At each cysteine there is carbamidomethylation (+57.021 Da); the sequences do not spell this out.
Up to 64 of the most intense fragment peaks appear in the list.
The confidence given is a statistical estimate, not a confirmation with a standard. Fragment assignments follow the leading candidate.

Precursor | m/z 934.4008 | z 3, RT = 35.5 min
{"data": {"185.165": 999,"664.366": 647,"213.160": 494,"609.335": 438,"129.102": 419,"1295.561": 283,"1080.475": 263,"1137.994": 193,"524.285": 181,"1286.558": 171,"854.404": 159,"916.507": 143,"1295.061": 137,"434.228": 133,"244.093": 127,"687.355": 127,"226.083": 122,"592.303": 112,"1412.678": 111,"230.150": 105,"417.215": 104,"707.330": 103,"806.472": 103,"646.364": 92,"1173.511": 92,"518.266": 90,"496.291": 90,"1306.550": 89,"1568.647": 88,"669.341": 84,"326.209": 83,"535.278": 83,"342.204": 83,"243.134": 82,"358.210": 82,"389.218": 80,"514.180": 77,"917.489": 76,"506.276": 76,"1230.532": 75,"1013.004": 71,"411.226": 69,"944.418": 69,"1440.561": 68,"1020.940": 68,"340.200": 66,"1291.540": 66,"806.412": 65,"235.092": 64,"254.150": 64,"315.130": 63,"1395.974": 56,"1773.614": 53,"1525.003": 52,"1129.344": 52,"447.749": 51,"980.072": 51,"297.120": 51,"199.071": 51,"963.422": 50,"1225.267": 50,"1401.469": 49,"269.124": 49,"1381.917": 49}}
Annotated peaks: {"y2": 235.092, "y4": 434.228, "y5": 535.278, "y6": 592.303, "y7": 707.330, "y8": 854.404, "y20(2+)": 1080.475, "y21(2+)": 1137.994, "y23(2+)": 1230.532, "y24(2+)": 1295.061, "b2": 213.160, "b3": 342.204, "b11": 1173.511, "a2": 185.165, "internal-ADG": 244.093, "internal-GTKA": 358.210, "y24(2+) M+1": 1295.561}
Possible identities:
#1 VIENADGSEEETDTRDADFN(deam)GTKASE: fairly confident, 90%
Mods: deamidation on N20
Monoisotopic mass: 2800.1795 Da
Share of listed intensity explained: 41%
Cleavages seen: 11 of 25
Protein: Myosin-11 (MYH11, P35749)
Observed mass: 2800.181 Da

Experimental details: The sample is from Homo sapiens. Sample details: clinical group: histologically normal; time: fetal; material: gut; extract: basic reversed-phase peptide fractionation; method: basic reversed-phase fractionation, LTQ Orbitrap Elite; fraction: 08. The experiment used HCD for fragmentation.